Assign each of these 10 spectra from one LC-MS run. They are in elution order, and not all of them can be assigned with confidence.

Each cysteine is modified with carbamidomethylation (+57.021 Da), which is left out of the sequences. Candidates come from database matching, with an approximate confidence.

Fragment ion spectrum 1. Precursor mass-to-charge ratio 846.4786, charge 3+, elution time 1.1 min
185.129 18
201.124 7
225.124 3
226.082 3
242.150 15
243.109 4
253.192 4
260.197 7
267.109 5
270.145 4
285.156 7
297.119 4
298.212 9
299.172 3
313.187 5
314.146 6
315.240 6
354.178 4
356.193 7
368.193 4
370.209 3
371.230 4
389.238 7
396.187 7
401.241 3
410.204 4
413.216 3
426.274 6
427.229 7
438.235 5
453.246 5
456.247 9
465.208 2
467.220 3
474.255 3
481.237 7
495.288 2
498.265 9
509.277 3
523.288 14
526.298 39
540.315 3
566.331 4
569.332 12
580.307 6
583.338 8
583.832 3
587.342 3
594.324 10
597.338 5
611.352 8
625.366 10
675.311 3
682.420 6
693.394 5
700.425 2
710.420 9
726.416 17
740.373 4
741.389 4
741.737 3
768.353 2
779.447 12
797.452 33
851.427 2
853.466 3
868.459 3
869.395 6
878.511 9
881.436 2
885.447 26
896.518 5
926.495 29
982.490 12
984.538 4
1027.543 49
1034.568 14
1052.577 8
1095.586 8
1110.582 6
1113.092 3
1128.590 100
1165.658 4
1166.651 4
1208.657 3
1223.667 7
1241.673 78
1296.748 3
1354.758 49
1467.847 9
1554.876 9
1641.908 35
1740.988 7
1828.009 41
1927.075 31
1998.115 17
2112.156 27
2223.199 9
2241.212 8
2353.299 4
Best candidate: IALQNAVSVSSLLLTTEATVHEIK
Certainty: 0.99
Precursor error: +1.1 ppm; Backbone bonds with an ion: 21 of 23; Neutral mass: 2536.414 Da
Ion assignments:
b2: 185.129
internal SL: 201.124
internal LQ: 242.150
internal QN: 243.109
y2: 260.197
internal HE: 267.109
internal NAV: 285.156
b3: 298.212
y5^2+: 313.187
internal QNA: 314.146
internal LQN: 356.193
y3-H2O: 371.230
y3: 389.238
internal SSLL: 401.241
internal QNAV: 413.216
b4: 426.274
internal ALQN: 427.229
y4-NH3: 509.277
b5-NH3: 523.288
y4: 526.298
b5: 540.315
b6-NH3: 594.324
b6: 611.352
y5: 625.366
b7-NH3: 693.394
b7: 710.420
y6: 726.416
b8-H2O: 779.447
b8: 797.452
b9-H2O: 878.511
b9: 896.518
y8: 926.495
y9: 1027.543
b11-H2O: 1052.577
y10-H2O: 1110.582
y10: 1128.590
b12-H2O: 1165.658
b12-NH3: 1166.651
y11-H2O: 1223.667
y11: 1241.673
b13: 1296.748
y12: 1354.758
y13: 1467.847
y14: 1554.876
y15: 1641.908
b17: 1740.988
y17: 1828.009
y18: 1927.075
y19: 1998.115
y20: 2112.156
y21-NH3: 2223.199
y22: 2353.299

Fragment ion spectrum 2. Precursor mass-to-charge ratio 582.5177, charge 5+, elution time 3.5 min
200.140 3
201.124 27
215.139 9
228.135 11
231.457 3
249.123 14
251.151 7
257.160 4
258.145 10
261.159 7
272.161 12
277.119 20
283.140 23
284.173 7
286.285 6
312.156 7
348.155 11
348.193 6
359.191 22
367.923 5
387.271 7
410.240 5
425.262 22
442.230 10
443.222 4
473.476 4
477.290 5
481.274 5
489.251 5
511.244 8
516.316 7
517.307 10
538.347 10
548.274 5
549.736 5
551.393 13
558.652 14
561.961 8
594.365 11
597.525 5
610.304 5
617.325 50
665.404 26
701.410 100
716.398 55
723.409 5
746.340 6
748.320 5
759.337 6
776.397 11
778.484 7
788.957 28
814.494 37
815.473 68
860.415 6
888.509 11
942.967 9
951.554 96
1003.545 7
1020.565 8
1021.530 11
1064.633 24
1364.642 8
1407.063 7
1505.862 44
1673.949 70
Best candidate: SLFEASEISGITPANLDVLHLYIHLR
Certainty: 0.90
Precursor error: +0.9 ppm; Backbone bonds with an ion: 12 of 25; Neutral mass: 2907.552 Da
Ion assignments:
b2: 201.124
internal IT: 215.139
internal FE-CO: 249.123
internal LH: 251.151
internal ISG: 258.145
internal LF: 261.159
internal GIT: 272.161
internal FE: 277.119
internal PAN: 283.140
internal FEA: 348.155
b3: 348.193
internal SGIT: 359.191
y3: 425.262
internal NLDV: 442.230
y4: 538.347
b5: 548.274
y14^3+: 558.652
y5: 701.410
b7-H2O: 746.340
y13^2+: 788.957
y6: 814.494
y7: 951.554
y8: 1064.633
y12: 1505.862
y14: 1673.949
Probably mixed in: AGVFNIEELNTDPFMEELVR (4+), giving b3 228.135, y3 387.271, y4 516.316, y6 776.397, b8 860.415

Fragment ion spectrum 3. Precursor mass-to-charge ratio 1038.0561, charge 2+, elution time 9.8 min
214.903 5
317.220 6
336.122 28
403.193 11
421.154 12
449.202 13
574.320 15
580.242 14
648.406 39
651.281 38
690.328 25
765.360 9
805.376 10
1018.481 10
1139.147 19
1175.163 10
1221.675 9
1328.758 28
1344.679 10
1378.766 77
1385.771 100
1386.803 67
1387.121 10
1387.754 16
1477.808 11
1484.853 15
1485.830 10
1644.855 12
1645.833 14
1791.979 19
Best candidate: LGPCYVGPFGLLQVAADGIK
Certainty: 0.90
Precursor error: +2.7 ppm; Backbone bonds with an ion: 5 of 19; Neutral mass: 2074.098 Da
Ion assignments:
y3: 317.220
internal PCY: 421.154
y6: 574.320
b6: 690.328
y13: 1328.758
y14: 1385.771
y15: 1484.853

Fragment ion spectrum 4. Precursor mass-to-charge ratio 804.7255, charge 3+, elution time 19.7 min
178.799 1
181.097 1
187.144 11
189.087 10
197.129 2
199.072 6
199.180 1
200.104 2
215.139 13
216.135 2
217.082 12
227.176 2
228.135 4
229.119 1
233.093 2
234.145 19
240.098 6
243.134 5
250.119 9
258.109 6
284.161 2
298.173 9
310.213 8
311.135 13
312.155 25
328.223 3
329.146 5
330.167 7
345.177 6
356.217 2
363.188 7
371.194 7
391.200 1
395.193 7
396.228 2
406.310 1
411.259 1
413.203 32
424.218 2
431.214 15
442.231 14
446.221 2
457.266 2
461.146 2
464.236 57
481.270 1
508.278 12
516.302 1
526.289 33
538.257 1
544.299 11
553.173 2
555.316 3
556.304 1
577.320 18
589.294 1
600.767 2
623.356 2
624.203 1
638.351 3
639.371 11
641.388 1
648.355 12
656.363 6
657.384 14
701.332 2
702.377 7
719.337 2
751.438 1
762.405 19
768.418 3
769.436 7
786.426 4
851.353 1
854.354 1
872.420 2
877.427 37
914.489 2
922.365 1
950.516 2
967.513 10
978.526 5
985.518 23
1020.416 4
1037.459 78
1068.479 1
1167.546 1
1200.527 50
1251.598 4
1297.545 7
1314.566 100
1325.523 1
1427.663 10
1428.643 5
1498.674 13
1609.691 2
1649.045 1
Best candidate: DTITLLEQAINYCDNAITESK
Certainty: 0.50
Alternatives: DTLTLLEQAINYCDNAITESK (confidence 0.50)
The sequence fits with Ile and with Leu.
Neutral mass: 2411.155 Da
Ion assignments for the leading candidate:
internal TI-CO: 187.144
a2: 189.087
internal TI-H2O: 197.129
b2-H2O: 199.072
internal LL-CO: 199.180
internal QA: 200.104
internal TI: 215.139
y2-H2O: 216.135
b2: 217.082
internal LL: 227.176
internal IN: 228.135
y2: 234.145
internal EQ-H2O: 240.098
internal LE: 243.134
internal EQ: 258.109
internal ITL-H2O: 310.213
internal EQA-H2O: 311.135
b3-H2O: 312.155
internal ITL: 328.223
internal EQA: 329.146
b3: 330.167
y3-H2O: 345.177
internal LLE: 356.217
y3: 363.188
internal LEQ: 371.194
internal INY: 391.200
b4-H2O: 413.203
b4: 431.214
internal LEQA: 442.231
y4-H2O: 446.221
internal TLLE: 457.266
internal CDNA: 461.146
y4: 464.236
a5: 516.302
b5-H2O: 526.289
b5: 544.299
internal NYCD: 553.173
y5: 577.320
y10^2+: 600.767
b6-H2O: 639.371
y6: 648.355
b6: 657.384
y7: 762.405
b7-H2O: 768.418
b7: 786.426
y8: 877.427
b8: 914.489
b9-H2O: 967.513
b9: 985.518
y9: 1037.459
y10: 1200.527
y11-NH3: 1297.545
y11: 1314.566
y12: 1427.663
y13: 1498.674

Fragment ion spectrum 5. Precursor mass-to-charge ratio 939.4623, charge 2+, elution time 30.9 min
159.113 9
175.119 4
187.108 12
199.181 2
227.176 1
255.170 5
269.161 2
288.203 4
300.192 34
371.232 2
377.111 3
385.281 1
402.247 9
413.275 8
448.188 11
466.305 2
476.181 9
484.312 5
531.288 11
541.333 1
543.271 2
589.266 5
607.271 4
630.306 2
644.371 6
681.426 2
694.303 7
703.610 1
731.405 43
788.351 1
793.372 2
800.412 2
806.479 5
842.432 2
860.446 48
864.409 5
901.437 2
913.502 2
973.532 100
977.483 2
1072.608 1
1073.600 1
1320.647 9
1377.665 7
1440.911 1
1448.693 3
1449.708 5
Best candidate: DDLAEIMLLAVSPGM(+15.99)MR
Certainty: 0.45
Alternatives: DDLAEIMLLAVSPGMM(+15.99)R (confidence 0.45)
The fragments leave the site open.
Neutral mass: 1876.910 Da
Ion assignments for the leading candidate:
y1: 175.119
y5-CH4SO: 543.271
y5: 607.271
y6-CH4SO: 630.306
y6: 694.303
b7: 788.351
y7: 793.372
y8-CH4SO: 800.412
y8: 864.409
b8: 901.437

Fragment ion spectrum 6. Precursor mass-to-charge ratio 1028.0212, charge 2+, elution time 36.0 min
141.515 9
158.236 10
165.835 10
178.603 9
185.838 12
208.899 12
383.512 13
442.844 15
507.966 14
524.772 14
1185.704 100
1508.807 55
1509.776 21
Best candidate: GMMNICYPVISIESILSK
Certainty: 0.60
Neutral mass: 2054.028 Da
Ion assignments:
y11: 1185.704
y13: 1508.807

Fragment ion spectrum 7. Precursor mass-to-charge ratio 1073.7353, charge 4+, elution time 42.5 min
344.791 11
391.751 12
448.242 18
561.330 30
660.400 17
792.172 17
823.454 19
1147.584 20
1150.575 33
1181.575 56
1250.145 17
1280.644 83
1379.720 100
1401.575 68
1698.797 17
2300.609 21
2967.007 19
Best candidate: VVFTYDCLDSFHDNEPHMGGYSNNIVVDENYVISVDK
Certainty: 0.60
Neutral mass: 4290.912 Da
Ion assignments:
y4: 448.242
y5: 561.330
y6: 660.400
y7: 823.454
y10: 1181.575
y11: 1280.644
y12: 1379.720

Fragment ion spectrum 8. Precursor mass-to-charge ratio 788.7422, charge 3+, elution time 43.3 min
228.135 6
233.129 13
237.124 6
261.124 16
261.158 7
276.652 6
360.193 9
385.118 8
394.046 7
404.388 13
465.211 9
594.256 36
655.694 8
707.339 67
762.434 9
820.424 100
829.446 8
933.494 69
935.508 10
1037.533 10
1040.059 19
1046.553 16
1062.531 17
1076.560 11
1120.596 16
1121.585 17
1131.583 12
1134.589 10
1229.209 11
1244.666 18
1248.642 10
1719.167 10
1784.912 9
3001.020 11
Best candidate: DINKLDFSIANAEIIIECTGK
Certainty: 0.90
Precursor error: +0.2 ppm; Backbone bonds with an ion: 6 of 20; Neutral mass: 2363.205 Da
Ion assignments:
internal IN: 228.135
y4: 465.211
y5: 594.256
y6: 707.339
y7: 820.424
b15^2+: 829.446
y8: 933.494
b9: 1046.553

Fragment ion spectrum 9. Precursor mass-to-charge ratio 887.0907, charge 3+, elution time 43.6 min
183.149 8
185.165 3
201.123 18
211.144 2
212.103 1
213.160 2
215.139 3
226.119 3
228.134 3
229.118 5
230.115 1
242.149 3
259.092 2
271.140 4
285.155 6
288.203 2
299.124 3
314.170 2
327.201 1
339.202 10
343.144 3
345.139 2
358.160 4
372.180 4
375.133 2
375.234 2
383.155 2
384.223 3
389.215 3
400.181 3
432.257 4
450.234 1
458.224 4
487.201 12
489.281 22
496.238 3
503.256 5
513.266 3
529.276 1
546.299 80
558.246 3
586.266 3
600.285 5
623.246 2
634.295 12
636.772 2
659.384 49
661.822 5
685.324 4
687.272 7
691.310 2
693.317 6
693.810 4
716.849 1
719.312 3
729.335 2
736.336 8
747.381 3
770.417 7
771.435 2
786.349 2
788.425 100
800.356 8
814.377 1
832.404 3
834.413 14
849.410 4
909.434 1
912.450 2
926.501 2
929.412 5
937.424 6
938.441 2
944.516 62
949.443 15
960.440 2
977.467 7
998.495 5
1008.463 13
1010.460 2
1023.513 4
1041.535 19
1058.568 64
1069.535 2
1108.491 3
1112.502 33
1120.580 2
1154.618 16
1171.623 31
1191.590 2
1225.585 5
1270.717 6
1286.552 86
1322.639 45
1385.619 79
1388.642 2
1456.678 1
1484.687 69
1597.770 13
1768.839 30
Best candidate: ITNEMFIQMTQPIYDSLMNVDR
Certainty: 0.99
Precursor error: +0.4 ppm; Backbone bonds with an ion: 14 of 21; Neutral mass: 2658.250 Da
Ion assignments:
b2: 215.139
y3: 389.215
b4: 458.224
y4: 503.256
y5: 634.295
y11^2+: 661.822
y12-H2O^2+: 716.849
b6-NH3: 719.312
b6: 736.336
y6: 747.381
y7: 834.413
b7: 849.410
y8: 949.443
b8-NH3: 960.440
b8: 977.467
y9: 1112.502
y10: 1225.585
y11: 1322.639

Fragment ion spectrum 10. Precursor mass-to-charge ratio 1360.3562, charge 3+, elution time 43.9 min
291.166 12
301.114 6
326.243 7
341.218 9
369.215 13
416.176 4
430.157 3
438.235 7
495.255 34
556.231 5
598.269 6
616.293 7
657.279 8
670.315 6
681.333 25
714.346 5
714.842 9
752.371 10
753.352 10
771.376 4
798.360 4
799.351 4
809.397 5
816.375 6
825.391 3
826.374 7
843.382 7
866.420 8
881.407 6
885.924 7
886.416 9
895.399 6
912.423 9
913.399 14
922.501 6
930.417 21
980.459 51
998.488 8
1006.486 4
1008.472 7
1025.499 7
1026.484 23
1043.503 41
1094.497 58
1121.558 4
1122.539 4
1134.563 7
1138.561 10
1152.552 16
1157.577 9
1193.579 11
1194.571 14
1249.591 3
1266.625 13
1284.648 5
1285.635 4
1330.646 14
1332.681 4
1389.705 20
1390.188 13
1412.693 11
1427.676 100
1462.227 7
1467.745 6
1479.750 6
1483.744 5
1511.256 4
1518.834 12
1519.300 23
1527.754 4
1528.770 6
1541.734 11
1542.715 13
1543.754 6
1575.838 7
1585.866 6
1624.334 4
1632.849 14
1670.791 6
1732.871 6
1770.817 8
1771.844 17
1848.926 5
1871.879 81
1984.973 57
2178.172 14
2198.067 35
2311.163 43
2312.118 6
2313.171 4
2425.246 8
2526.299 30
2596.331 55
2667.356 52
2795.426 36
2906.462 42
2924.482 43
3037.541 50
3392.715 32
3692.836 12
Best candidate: ISSVNDAENLLQQAATIINVLTTQNPHVNGGGGAWGFSGK
Certainty: 0.99
Precursor error: -1.0 ppm; Backbone bonds with an ion: 28 of 39; Neutral mass: 4078.047 Da
Ion assignments:
y3: 291.166
internal NDA: 301.114
internal NLL: 341.218
b4-H2O: 369.215
internal SVND: 416.176
internal NDAE: 430.157
y4: 438.235
y5: 495.255
b6: 616.293
b7-NH3: 670.315
y6: 681.333
y15^2+: 714.346
y7: 752.371
y16^2+: 771.376
b8-H2O: 798.360
b8-NH3: 799.351
y8: 809.397
b8: 816.375
y9: 866.420
y18^2+: 885.924
b9-H2O: 912.423
b9-NH3: 913.399
b9: 930.417
y11: 980.459
b10-H2O: 1025.499
b10-NH3: 1026.484
b10: 1043.503
y12: 1094.497
b11-H2O: 1138.561
y13: 1193.579
b12-H2O: 1266.625
b12: 1284.648
y14: 1330.646
y28-NH3^2+: 1389.705
b13: 1412.693
y15: 1427.676
y29^2+: 1462.227
b14: 1483.744
y16: 1541.734
y18: 1770.817
y19: 1871.879
y20: 1984.973
y22: 2198.067
y23: 2311.163
y26: 2596.331
y27: 2667.356
y28: 2795.426
y29-NH3: 2906.462
y33: 3392.715
y36: 3692.836

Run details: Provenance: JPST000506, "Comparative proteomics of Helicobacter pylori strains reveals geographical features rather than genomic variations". The study profiles the whole proteomes of 7 Helicobacter pylori strains by LC-MS/MS. It searches the data against a non-redundant tryptic peptide database built from 52 sequenced H. pylori genomes, so that strains without a sequenced genome can also be analysed. Strains are clustered by proteome profile and compared with genome-based clustering, and phosphorylation sites are identified. Sample details: organism: Helicobacter pylori. Cleaved with trypsin.